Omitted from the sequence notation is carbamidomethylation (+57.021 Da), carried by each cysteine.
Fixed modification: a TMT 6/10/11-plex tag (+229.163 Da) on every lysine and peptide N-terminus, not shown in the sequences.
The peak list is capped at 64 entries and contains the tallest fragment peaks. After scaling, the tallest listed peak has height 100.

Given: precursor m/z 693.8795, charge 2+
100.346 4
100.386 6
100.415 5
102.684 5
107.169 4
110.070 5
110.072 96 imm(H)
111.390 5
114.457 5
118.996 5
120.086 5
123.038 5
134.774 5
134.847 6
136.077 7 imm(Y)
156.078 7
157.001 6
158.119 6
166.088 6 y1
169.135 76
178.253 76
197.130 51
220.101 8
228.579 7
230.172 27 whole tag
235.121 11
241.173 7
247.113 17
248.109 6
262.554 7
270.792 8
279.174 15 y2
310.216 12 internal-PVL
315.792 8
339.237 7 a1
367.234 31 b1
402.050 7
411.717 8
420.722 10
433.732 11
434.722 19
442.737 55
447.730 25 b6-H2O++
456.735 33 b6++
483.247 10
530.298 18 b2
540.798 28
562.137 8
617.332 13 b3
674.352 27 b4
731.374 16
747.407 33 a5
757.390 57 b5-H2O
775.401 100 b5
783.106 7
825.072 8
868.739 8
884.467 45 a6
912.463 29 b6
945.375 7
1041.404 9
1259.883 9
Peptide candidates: {"HYSGTHPVLF": 0.99}
Elemental formula: C63[13C]4H96N15[15N]O16
Calculated mass: 1385.7295 Da
Precursor error: +10.8 ppm
Share of listed intensity explained: 50%
Bonds covered: 8 of 9
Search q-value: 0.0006
From protein: DNA polymerase III subunit alpha (Dhaf_2410, B8FTK4)
Position in protein: 1138-1147
Protein's organism: Desulfitobacterium hafniense
Precursor neutral mass: 1385.744 Da

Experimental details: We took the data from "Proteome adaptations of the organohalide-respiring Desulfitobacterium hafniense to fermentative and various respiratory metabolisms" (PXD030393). The sample was obtained from Desulfitobacterium hafniense DCB-2. Sample conditions: strain: DCB-2; material: cells; extract: OFF-Gel peptide fraction; fraction: 10. The protease used was trypsin. Spectra from Orbitrap Fusion Lumos, fragmentation method HCD.